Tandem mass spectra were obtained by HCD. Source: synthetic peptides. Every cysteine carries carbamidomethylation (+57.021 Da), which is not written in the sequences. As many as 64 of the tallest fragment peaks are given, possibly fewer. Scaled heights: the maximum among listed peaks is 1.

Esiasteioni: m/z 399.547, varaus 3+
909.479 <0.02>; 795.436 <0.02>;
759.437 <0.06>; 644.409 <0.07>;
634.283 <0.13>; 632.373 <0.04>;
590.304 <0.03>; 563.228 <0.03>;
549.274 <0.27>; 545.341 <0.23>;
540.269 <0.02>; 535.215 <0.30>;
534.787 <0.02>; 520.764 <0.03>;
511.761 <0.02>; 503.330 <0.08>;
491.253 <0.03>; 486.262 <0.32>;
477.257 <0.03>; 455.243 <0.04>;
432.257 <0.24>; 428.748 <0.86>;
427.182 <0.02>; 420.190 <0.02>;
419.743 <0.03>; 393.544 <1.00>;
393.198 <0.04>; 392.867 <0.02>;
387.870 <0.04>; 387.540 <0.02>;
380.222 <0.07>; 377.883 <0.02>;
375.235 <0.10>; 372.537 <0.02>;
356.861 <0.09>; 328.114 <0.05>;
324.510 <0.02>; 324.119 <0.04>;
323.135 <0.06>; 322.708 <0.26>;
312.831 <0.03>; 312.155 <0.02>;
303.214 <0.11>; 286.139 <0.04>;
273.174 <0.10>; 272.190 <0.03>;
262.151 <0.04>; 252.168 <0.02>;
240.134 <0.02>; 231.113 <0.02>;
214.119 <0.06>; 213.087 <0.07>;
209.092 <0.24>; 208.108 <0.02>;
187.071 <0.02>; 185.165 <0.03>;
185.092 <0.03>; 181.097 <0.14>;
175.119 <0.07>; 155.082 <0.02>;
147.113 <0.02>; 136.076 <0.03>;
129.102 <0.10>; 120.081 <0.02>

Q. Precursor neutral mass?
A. Computed: 1195.619 Da. Method: (m/z − 1.00728) × 3.

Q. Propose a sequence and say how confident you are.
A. QPDPDVLEKR [99%]

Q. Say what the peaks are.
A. precursor-H2O+++ 393.544; y7++ 428.748; y8++ 486.262; b5-H2O 535.215; y5++ 322.708; y3 432.257; b2-NH3 209.092; y4 545.341; b6-H2O 634.283; y2 303.214; y4++ 273.174; y9+++ 356.861; y6++ 380.222; int(PD) 213.087; y1 175.119; y5 644.409; b3-H2O 323.135; y6 759.437; int(DPD) 328.114; b3-NH3 324.119; int(PD-CO) 185.092; y8-H2O++ 477.257; y7-H2O++ 419.743; int(PDV) 312.155; b4-H2O 420.190; y9++ 534.787; y8+++ 324.510; b2-H2O 208.108; b9++ 511.761; int(DPDV) 427.182